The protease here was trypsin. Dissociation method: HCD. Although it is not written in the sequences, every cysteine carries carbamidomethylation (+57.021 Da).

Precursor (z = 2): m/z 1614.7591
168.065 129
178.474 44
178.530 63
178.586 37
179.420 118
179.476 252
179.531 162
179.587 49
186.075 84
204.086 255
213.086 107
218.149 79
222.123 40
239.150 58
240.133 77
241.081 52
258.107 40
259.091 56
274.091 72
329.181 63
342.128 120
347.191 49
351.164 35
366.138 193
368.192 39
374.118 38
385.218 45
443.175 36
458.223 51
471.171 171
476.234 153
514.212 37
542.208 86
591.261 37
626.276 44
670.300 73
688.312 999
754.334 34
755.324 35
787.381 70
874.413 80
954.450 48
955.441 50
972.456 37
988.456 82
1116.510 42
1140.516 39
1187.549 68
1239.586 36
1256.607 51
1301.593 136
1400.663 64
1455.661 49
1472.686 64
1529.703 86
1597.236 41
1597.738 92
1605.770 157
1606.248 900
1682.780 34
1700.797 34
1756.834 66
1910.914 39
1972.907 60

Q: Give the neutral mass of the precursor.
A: Taking the proton mass 1.00728 off the m/z and then multiplying by 2 gives 3227.504 Da.

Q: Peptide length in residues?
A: The peptide is 29 residues long.

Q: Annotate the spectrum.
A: 218.149 = y2+ +AK, 347.191 = y3+ +E, 476.234 = y4+ +E, 591.261 = y5+ +D, 688.312 = y6+ +P, 787.381 = y7+ +V, 874.413 = y8+ +S, 988.456 = y9+ +N, 1116.510 = y10+ +Q, 1187.549 = y11+ +A, 1301.593 = y12+ +N, 1400.663 = y13+ +V, 1529.703 = y14+ +E, 1756.834 = y16+ +QV, 1972.907 = y18+ +TD, 385.218 = b3+ +QKQ, 972.456 = b8+, 1256.607 = b11+ +GQV, 1472.686 = b13+ +TD, 329.181 = y3-H2O+, 458.223 = y4-H2O+, 670.300 = y6-H2O+, 239.150 = b2-H2O+, 240.133 = b2-NH3+, 368.192 = b3-NH3+, 626.276 = b5-NH3+, 754.334 = b6-H2O+, 755.324 = b6-NH3+, 954.450 = b8-H2O+, 955.441 = b8-NH3+, 1140.516 = b10-NH3+, 1239.586 = b11-NH3+, 1455.661 = b13-NH3+, 1682.780 = b15-NH3+, 1606.248 = precursor-NH3++, 213.086 = PD internal, 241.081 = EE-H2O internal, 258.107 = QE internal, 259.091 = EE internal, 342.128 = PDE internal, 374.118 = DEE internal, 471.171 = PDEE internal, 542.208 = PDEEA internal

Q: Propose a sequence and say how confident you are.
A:
1. QKQEEESLGQVTDQVEVNAQNSVPDEEAK: 0.99

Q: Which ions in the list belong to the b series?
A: b3, b8, b11 and b13.

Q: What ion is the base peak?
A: At m/z 688.312: y6+, corresponding to the last 6 residues (PDEEAK), charge 1+.